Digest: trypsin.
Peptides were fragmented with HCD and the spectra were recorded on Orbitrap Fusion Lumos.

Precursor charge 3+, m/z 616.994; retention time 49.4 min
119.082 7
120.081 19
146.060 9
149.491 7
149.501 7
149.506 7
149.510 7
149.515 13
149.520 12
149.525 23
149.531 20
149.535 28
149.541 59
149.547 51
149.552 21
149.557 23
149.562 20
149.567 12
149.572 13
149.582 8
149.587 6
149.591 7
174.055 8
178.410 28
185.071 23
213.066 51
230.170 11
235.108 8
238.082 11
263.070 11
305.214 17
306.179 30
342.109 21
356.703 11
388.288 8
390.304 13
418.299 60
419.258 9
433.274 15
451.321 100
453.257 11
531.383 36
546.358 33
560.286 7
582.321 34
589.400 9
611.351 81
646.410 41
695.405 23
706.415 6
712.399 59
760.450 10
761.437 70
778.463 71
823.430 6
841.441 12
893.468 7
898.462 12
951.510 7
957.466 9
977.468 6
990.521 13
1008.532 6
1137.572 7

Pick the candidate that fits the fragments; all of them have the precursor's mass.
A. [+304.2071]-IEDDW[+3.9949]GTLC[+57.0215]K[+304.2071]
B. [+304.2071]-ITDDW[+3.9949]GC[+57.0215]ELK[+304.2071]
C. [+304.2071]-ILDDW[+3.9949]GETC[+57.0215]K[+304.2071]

Choose C, [+304.2071]-ILDDW[+3.9949]GETC[+57.0215]K[+304.2071].

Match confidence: high
Fragment annotation: y1 at 451.321, y2 at 611.351, y2²⁺ at 306.179, y3 at 712.399, y3²⁺ at 356.703, y4 at 841.441, y5 at 898.462, b1 at 418.299, b2 at 531.383, b3 at 646.410, b4 at 761.437, b5 at 951.510, b6 at 1008.532, b7 at 1137.572, y4-H2O at 823.430, b6-H2O at 990.521, a1 at 390.304, cleaved tag at 305.214